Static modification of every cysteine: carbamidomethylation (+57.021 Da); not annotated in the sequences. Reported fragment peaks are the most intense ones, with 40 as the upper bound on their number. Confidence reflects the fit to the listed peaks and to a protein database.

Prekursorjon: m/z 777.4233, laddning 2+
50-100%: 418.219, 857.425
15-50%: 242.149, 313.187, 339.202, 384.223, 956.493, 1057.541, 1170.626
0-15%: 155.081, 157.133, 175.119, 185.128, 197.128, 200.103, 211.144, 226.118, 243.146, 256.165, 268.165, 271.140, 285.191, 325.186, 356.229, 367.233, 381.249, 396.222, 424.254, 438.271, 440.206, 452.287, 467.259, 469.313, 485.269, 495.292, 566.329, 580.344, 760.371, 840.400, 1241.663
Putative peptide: GALAALTVPGAVDGWR, 99%
Mods: none | Formula: C70H112N20O20 | Theoretical neutral mass: 1552.8362 Da | Mass error: -2.7 ppm | Cleavages seen: 9 of 15 | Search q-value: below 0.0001 | From protein: Glutathione hydrolase proenzyme (ggt_1, A0ABR4RG73) | Residues: 110-125
Peak annotations:
857.43: y(8)
418.22: y(3)
1057.54: y(10)
242.15: b(3)
384.22: b(5)
313.19: b(4)
956.49: y(9)
1170.63: y(11)
356.23: a(5)
175.12: y(1)
1241.66: y(12)
185.13: int AL
197.13: int VP
285.19: a(4)
226.12: int PGA
325.19: int VPGA
840.40: y(8)-NH3
256.17: int ALA
580.34: b(7)-H2O
760.37: y(7)
157.13: int AL-CO
155.08: int PG

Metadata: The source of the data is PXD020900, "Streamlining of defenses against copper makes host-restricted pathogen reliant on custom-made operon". The sample was sourced from Bordetella bronchiseptica. Experimental condition: material: cells; medium: Stainer-Scholte medium. Digestion was done with trypsin. Acquisition was done on Q Exactive.